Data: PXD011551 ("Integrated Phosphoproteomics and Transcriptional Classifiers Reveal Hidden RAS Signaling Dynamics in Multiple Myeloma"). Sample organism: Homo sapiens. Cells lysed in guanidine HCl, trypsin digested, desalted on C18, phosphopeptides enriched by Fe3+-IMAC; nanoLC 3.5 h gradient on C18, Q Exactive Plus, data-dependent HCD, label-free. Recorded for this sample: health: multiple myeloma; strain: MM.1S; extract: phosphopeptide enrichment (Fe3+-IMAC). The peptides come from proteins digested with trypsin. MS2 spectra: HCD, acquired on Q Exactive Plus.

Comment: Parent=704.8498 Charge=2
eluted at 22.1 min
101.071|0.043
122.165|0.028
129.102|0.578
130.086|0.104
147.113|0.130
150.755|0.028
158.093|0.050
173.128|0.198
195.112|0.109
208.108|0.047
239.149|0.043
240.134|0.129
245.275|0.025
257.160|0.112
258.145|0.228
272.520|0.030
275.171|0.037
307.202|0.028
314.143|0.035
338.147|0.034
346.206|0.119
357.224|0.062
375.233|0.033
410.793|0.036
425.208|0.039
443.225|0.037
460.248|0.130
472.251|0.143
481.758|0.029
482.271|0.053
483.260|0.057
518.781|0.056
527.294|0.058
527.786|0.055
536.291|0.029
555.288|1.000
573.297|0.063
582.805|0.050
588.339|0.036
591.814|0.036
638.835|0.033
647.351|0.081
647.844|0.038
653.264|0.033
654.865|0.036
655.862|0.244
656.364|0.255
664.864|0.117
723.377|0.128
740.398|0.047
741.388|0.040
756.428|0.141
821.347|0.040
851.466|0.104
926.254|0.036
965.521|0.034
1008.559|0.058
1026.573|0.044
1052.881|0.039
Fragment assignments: {"147.113": "y(1)", "275.171": "y(2)", "346.206": "y(3)", "460.248": "y(4)", "588.339": "y(5)", "756.428": "y(7)", "357.224": "b(3)", "472.251": "b(4)", "653.264": "b(5)", "821.347": "b(7)", "129.102": "y(1)-H2O", "130.086": "y(1)-NH3", "257.160": "y(2)-H2O", "258.145": "y(2)-NH3", "443.225": "y(4)-NH3", "555.288": "b(5)-H3PO4", "723.377": "b(7)-H3PO4", "851.466": "b(8)-H3PO4", "965.521": "b(9)-H3PO4", "483.260": "b(9)-H3PO4(2+)", "518.781": "b(10)-H3PO4(2+)", "582.805": "b(11)-H3PO4(2+)", "173.128": "a(2)", "655.862": "precursor-H3PO4(2+)", "314.143": "internal NAQ", "482.271": "internal PAKNA", "101.071": "imm(Q)", "656.364": "precursor-H3PO4(2+) iso1"}
Call: SIRDT[Phospho]PAKNAQK, 0.99
Modifications: phosphorylation on T5; Calculated mass: 1407.6871 Da; Protein match: Nucleophosmin (NPM1, P06748); Protein positions: 195-206; Species: Homo sapiens; Precursor neutral mass: 1407.685 Da; Order not fixed by the main ion series: S1-R3, P6-A7